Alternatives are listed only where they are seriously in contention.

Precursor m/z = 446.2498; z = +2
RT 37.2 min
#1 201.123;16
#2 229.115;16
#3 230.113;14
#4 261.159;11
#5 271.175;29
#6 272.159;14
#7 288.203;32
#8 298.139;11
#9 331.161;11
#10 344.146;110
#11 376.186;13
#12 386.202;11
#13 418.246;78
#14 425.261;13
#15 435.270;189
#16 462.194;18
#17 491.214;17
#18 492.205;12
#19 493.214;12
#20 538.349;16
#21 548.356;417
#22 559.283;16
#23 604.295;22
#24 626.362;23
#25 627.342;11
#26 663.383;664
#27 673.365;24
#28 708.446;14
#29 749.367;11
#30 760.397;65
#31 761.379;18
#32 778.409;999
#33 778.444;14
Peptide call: IDDLFLR
Conf.: 0.99
Not ruled out: none
Modified residues: none
Precursor error: -1.3 ppm
Intensity explained: 92%
Cleavages seen: 5 of 6
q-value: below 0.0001
Observed mass: 890.485 Da
Residues the ladder does not order: L6-R7
Fragment assignments: y6 = 778.409 | y5 = 663.383 | y4 = 548.356 | y3 = 435.270 | b3 = 344.146 | y3-NH3 = 418.246 | y6-H2O = 760.397 | y2 = 288.203 | y2-NH3 = 271.175 | b5 = 604.295 | y6-NH3 = 761.379 | int DDLF = 491.214 | a2 = 201.123 | b2 = 229.115 | int DLF = 376.186 | int LF = 261.159

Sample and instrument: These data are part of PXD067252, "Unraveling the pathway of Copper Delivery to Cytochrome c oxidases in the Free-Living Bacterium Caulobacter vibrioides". Organism(s): Caulobacter vibrioides NA1000. The digestion used trypsin. Run on timsTOF Pro.